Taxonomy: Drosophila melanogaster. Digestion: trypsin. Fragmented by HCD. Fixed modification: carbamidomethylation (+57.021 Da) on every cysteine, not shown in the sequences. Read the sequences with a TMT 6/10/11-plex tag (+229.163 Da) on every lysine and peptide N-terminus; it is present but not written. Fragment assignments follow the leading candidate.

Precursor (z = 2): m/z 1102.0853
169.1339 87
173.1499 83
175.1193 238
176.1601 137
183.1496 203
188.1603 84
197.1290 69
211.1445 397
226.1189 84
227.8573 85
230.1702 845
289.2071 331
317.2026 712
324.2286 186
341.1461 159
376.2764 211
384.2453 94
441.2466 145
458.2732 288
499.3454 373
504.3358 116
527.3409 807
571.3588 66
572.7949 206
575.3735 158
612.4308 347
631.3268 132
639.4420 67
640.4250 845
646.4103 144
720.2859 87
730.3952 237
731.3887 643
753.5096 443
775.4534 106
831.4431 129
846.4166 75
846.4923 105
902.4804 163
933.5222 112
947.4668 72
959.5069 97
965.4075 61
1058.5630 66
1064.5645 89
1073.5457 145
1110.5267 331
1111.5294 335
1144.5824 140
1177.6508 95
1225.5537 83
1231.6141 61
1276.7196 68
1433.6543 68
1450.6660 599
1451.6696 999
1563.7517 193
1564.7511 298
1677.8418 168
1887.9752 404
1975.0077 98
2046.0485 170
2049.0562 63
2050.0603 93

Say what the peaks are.
175.1193 [y_1]; 458.2732 [y_4]; 571.3588 [y_5]; 731.3887 [y_6]; 846.4166 [y_7]; 947.4668 [y_8]; 1110.5267 [y_9]; 1225.5537 [y_10]; 1450.6660 [y_12]; 1563.7517 [y_13]; 317.2026 [b_1]; 527.3409 [b_3]; 640.4250 [b_4]; 753.5096 [b_5]; 441.2466 [y_4-NH3]; 289.2071 [a_1]; 499.3454 [a_3]; 612.4308 [a_4]; 169.1339 [internal-PV-CO]; 183.1496 [internal-PL-CO]; 197.1290 [internal-PV]; 211.1445 [internal-PL]; 226.1189 [internal-PQ]; 324.2286 [internal-PLI]; 341.1461 [internal-PQD]; 720.2859 [internal-PQDYTD]; 230.1702 [tag ion]; 1111.5294 [y_9 iso1]; 1451.6696 [y_12 iso1]; 1564.7511 [y_13 iso1]

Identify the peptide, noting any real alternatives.
SPLILPQDYTDCLPVSR
Estimated probability: 99%
Not ruled out: n/a

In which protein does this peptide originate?
Large ribosomal subunit protein uL4m (mRpL4, Q9V3D0), residues 45 to 61.